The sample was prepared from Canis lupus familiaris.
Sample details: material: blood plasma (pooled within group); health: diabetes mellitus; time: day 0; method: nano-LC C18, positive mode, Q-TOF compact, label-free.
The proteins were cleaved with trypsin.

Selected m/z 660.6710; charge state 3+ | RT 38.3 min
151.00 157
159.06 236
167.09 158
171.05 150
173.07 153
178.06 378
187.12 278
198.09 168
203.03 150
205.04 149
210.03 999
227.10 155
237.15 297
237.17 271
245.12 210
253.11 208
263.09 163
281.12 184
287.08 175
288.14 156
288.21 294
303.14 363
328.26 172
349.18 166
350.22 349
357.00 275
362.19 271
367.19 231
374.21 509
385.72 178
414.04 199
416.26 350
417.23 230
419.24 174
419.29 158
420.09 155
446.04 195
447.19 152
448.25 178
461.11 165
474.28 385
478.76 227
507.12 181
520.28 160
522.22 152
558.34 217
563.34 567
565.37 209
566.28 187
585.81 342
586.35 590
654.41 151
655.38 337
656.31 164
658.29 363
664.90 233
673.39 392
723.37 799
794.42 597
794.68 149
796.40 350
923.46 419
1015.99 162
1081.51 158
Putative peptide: VHHVLSPEGTEAC(cam)FQLR
ID confidence: very high
Other possibilities: nothing close
Mods: carbamidomethylation on C13 | Chemical formula: C86H134N26O26S | Calculated mass: 1978.9683 Da | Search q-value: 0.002 | From protein: Alpha-1-B glycoprotein (A1BG, A0A8I3MIF9) | Residues: 444-460 | Organism: Canis lupus | Precursor neutral mass: 1978.991 Da | Order not fixed by the main ion series: V1-H3, V4-L5, L16-R17
Marked peaks: {"y(5)": 723.37, "y(6)": 794.42, "b(5)": 586.35, "y(4)": 563.34, "b(3)": 374.21, "y(7)": 923.46, "b(6)": 673.39, "y(3)": 416.26, "internal HVL": 350.22, "b(6)-H2O": 655.38, "y(2)": 288.21, "y(5) 2+": 362.19, "b(9) 2+": 478.76, "b(7) 2+": 385.72, "b(10)-H2O 2+": 520.28, "y(9)": 1081.51}